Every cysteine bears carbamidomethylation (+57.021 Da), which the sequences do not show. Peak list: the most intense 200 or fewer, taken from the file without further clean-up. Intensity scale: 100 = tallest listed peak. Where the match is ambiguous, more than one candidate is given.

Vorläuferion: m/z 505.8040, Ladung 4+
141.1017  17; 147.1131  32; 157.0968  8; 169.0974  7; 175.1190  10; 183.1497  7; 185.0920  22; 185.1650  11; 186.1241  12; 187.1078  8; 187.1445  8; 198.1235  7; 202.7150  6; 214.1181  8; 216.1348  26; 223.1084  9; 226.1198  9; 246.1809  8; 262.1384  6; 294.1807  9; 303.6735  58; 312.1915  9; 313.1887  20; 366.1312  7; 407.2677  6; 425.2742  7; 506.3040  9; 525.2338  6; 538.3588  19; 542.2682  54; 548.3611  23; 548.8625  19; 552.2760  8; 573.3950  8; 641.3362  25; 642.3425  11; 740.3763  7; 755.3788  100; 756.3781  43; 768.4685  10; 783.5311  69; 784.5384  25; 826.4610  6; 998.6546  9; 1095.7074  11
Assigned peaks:
755.38: b7
783.53: y7
542.27: b5
756.38: b7 13C
147.11: y1
216.13: internal-SK
641.34: b6
784.54: y7 13C
548.36: y10^2+
185.09: internal-PS
313.19: internal-VNV
538.36: internal-PITIL
548.86: y10^2+ 13C
141.10: internal-AP-CO
186.12: internal-VN-CO
1095.71: y10
642.34: b6 13C
294.18: internal-PIT-H2O
312.19: internal-PIT
998.65: y9
214.12: internal-VN
573.40: y5
246.18: y2
157.10: internal-PS-CO
198.12: internal-SK-H2O
425.27: internal-PITI
169.10: internal-AP
525.23: b5-NH3
Leading candidate: NARAEVNVAPSKPITILVK
Estimated confidence: almost certain
Not ruled out: none close
PTMs: none
Chemical formula: C90H158N26O26
Theoretical neutral mass: 2019.1841 Da
Precursor error: +1.4 ppm
Matched intensity: 77%
Backbone bonds with an ion: 9 of 18
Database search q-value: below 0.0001
Taxon: Streptococcus mutans
Measured neutral mass: 2019.187 Da
Residues the ladder does not order: N1-E5, V8-A9, S11-K12, P13-I14, T15-L17

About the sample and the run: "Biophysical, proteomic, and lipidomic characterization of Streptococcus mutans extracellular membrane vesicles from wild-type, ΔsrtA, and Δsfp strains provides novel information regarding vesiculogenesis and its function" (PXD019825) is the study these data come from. Sample organism: Streptococcus mutans serotype C. The sample: material: cytoplasmic membrane; medium: Terleckyj defined medium; genotype: wild type. The protein sample was treated with trypsin for digestion. The peptides were measured on Q Exactive HF.